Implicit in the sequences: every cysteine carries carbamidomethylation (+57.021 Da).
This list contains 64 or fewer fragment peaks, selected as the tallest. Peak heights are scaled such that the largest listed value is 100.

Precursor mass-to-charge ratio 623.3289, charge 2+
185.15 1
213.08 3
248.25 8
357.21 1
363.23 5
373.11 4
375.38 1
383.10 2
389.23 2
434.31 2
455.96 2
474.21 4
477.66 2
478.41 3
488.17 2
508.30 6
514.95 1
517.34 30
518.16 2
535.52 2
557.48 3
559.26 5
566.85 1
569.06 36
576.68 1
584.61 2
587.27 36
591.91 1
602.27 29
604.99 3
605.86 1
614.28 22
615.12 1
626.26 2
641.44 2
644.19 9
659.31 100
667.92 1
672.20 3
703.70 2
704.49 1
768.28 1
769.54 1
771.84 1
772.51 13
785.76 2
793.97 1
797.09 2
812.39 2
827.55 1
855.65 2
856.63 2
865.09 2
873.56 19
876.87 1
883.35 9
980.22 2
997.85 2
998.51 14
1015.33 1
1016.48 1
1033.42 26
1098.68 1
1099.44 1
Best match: IVCTLGPAADTK
Probability: 0.99
Formula: C53H92N14O18S
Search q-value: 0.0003
Source protein: Pyruvate kinase (pyk, A0A5D0WHD3)
Location: 6-17
Taxon: Acetobacterium wieringae
Observed mass: 1244.643 Da
Residues whose order the peaks leave open: I1-V2, P7-A8, T11-K12
Peak identities:
185.15 1 ?
213.08 3 b2
248.25 8 y2
357.21 1 ?
363.23 5 y3
373.11 4 b3
375.38 1 ?
383.10 2 ?
389.23 2 ?
434.31 2 ?
455.96 2 ?
474.21 4 b4
477.66 2 ?
478.41 3 ?
488.17 2 y5-17
508.30 6 y10-18^2+
514.95 1 ?
517.34 30 y10^2+
518.16 2 ?
535.52 2 ?
557.48 3 ?
559.26 5 a5
566.85 1 ?
569.06 36 ?
576.68 1 ?
584.61 2 ?
587.27 36 b5
591.91 1 ?
602.27 29 y6
604.99 3 ?
605.86 1 ?
614.28 22 parent-18^2+
615.12 1 ?
626.26 2 ?
641.44 2 ?
644.19 9 b6
659.31 100 y7
667.92 1 ?
672.20 3 ?
703.70 2 ?
704.49 1 ?
768.28 1 ?
769.54 1 ?
771.84 1 ?
772.51 13 y8
785.76 2 ?
793.97 1 ?
797.09 2 ?
812.39 2 b8
827.55 1 ?
855.65 2 ?
856.63 2 ?
865.09 2 ?
873.56 19 y9
876.87 1 ?
883.35 9 b9
980.22 2 ?
997.85 2 ?
998.51 14 b10
1015.33 1 ?
1016.48 1 ?
1033.42 26 y10
1098.68 1 ?
1099.44 1 ?

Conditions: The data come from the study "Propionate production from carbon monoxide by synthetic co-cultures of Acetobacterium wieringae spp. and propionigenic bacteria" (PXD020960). Species in the dataset: Acetobacterium wieringae and Anaerotignum neopropionicum DSM 3847. Cell pellets lysed in SDS buffer with sonication; 60 µg protein run shortly on SDS-PAGE, lane cut into four slices, reduced, alkylated, in-gel trypsin digested, C18 cleanup; nanoLC C18 reversed phase, LTQ-Orbitrap XL positive mode, data-dependent CID MS/MS, label-free quantitation. Proteolysis was carried out with trypsin. Fragmented by CID. The fragment scans are low resolution (about ±0.5 m/z).